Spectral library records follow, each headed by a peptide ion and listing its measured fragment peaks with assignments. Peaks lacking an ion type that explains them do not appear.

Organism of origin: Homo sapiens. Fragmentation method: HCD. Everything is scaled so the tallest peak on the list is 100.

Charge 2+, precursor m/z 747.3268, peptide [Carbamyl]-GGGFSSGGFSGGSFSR
<peaks>
120.081, int 48 imm F
158.056, int 22 b2
175.119, int 11 y1
215.078, int 100 b3
262.151, int 3 y2
292.128, int 3 int(GFS)
334.151, int 23 a4
362.146, int 36 b4
409.219, int 8 y3
431.164, int 11 b5-H2O
449.178, int 9 b5
496.250, int 3 y4
553.273, int 10 y5
575.217, int 3 b7-H2O
610.295, int 25 y6
697.327, int 47 y7
844.401, int 19 y8
901.418, int 26 y9
958.439, int 64 y10
1045.471, int 44 y11
1132.501, int 39 y12
</peaks>
Match probability: 99%